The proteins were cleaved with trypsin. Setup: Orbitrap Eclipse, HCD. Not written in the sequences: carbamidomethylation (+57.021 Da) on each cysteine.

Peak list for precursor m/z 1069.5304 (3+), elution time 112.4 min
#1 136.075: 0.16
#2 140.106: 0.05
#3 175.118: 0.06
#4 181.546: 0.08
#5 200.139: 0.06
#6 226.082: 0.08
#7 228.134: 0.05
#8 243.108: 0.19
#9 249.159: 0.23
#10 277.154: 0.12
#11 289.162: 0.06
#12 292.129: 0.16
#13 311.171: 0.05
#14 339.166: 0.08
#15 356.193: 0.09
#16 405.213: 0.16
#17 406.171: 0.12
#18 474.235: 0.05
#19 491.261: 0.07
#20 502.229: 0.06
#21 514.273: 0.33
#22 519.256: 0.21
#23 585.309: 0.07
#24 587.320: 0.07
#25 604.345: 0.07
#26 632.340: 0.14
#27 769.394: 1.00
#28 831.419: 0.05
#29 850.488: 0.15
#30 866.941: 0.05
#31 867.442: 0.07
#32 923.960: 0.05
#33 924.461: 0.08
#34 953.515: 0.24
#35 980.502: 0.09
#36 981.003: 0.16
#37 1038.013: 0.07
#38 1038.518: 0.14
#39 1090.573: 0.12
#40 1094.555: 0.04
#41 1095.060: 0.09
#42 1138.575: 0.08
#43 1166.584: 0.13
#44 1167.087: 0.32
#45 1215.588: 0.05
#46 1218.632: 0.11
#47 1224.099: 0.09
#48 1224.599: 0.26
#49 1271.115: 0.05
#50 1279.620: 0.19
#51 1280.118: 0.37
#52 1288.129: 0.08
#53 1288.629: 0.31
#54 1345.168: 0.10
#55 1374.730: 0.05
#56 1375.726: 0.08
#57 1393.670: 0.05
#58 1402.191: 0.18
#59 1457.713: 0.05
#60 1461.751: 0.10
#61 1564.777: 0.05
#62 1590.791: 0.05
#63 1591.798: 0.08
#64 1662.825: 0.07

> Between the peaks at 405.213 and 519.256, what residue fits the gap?
The step is 114.043; asparagine (N) has residue mass 114.043 and matches it.

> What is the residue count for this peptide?
30 residues long.

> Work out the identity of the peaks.
175.12: y(1), 289.16: y(3), 514.27: y(5), 585.31: y(6), 769.39: y(8), 953.52: y(9), 1090.57: y(10), 1218.63: y(11), 1374.73: y(13), 1461.75: y(14), 1590.79: y(15), 831.42: y(16)++, 866.94: y(17)++, 923.96: y(18)++, 980.50: y(19)++, 1038.01: y(20)++, 1094.56: y(21)++, 1166.58: y(23)++, 1224.10: y(24)++, 1288.13: y(25)++, 277.15: b(2), 405.21: b(3), 519.26: b(4), 632.34: b(5), 1215.59: y(24)-NH3++, 1279.62: y(25)-NH3++, 502.23: b(4)-NH3, 249.16: a(2), 491.26: a(4), 604.35: a(5), 200.14: int(NI-CO), 228.13: int(NI), 243.11: int(QN), 292.13: int(YQ), 356.19: int(QNI), 406.17: int(YQN), 136.08: imm Y, 867.44: y(17)++ M+1, 924.46: y(18)++ M+1, 981.00: y(19)++ M+1, 1038.52: y(20)++ M+1, 1095.06: y(21)++ M+1, 1167.09: y(23)++ M+1, 1224.60: y(24)++ M+1, 1280.12: y(25)-NH3++ M+1, 1591.80: y(15) M+1

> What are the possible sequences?
IYQNIQDGSLDLNAAESGVQHK[Propionyl]PSAPQGGR (0.90)

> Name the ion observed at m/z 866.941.
The peak at m/z 866.941 is y(17)++: the last 17 residues (AAESGVQHKPSAPQGGR), charge 2+.

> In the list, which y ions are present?
y1, y3, y5, y6, y8, y9, y10, y11, y13, y14, y15, y16, y17, y18, y19, y20, y21, y23, y24 and y25.

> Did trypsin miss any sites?
It has none.